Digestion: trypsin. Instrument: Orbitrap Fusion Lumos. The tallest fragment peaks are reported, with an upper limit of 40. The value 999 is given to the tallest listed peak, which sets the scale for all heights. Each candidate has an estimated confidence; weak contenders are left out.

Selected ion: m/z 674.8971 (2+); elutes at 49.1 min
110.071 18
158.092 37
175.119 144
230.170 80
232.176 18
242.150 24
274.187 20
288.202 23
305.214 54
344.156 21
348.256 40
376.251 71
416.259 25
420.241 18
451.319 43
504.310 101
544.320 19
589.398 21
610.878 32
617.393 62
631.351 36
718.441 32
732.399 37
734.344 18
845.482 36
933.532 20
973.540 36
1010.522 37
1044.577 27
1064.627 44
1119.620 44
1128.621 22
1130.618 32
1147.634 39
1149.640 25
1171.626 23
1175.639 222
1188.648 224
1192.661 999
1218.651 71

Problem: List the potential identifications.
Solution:
1. [TMTpro]-AQITSQQLR: confident

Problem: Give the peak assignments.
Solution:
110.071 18 ?
158.092 37 y1-NH3
175.119 144 y1
230.170 80 ?
232.176 18 ?
242.150 24 ?
274.187 20 ?
288.202 23 y2
305.214 54 whole tag
344.156 21 int. SQQ
348.256 40 a1
376.251 71 b1
416.259 25 y3
420.241 18 ?
451.319 43 ?
504.310 101 b2
544.320 19 y4
589.398 21 a3
610.878 32 ?
617.393 62 b3
631.351 36 y5
718.441 32 b4
732.399 37 y6
734.344 18 ?
845.482 36 y7
933.532 20 b6
973.540 36 y8
1010.522 37 ?
1044.577 27 ?
1064.627 44 ?
1119.620 44 ?
1128.621 22 ?
1130.618 32 ?
1147.634 39 ?
1149.640 25 ?
1171.626 23 ?
1175.639 222 ?
1188.648 224 ?
1192.661 999 ?
1218.651 71 ?

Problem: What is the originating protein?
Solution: DNA polymerase kappa (Polk, Q9QUG2), residues 71 to 79.